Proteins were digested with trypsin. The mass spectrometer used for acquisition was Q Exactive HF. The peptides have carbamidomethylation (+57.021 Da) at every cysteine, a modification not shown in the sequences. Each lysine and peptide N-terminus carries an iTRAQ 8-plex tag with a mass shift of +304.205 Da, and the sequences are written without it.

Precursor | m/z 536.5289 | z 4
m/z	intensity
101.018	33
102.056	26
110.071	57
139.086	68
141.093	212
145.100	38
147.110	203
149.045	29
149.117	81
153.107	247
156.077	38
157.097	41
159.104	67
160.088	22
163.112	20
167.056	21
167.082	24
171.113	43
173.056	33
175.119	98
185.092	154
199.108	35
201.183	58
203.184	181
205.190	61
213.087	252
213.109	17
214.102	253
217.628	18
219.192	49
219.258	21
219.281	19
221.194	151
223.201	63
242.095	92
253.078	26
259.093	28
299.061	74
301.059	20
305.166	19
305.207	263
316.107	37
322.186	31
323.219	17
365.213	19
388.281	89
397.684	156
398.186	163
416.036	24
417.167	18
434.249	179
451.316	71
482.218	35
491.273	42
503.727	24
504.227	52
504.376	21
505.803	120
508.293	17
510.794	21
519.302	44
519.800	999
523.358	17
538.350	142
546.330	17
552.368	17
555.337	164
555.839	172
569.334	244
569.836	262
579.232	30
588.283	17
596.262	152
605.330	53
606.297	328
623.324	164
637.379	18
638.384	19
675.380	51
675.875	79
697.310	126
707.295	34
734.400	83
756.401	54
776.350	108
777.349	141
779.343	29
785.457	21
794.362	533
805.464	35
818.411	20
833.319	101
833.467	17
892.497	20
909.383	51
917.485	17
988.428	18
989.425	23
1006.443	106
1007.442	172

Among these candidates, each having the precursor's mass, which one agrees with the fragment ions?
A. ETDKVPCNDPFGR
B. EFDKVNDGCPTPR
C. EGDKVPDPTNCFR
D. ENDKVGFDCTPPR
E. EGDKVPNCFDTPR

C; EGDKVPDPTNCFR. Per candidate, the matched b and y ions number 2 for A, 2 for B, 16 for C, 2 for D and 9 for E.

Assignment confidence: near certain, 99%
Labelled peaks: 102.056: imm. E; 175.119: y1; 305.166: y2-NH3; 322.186: y2; 397.684: y6 2+; 434.249: b1; 482.218: y3; 491.273: b2; 503.727: y8 2+; 510.794: b4-H2O 2+; 519.800: b4 2+; 569.334: b5 2+; 569.836: b5 2+ M+1; 579.232: y4-NH3; 588.283: b3-H2O; 596.262: y4; 606.297: b3; 675.380: b7 2+; 675.875: b7 2+ M+1; 697.310: y5; 776.350: y6-H2O; 777.349: y6-NH3; 794.362: y6; 818.411: y11-NH3 2+; 909.383: y7; 988.428: y8-H2O; 989.425: y8-NH3; 1006.443: y8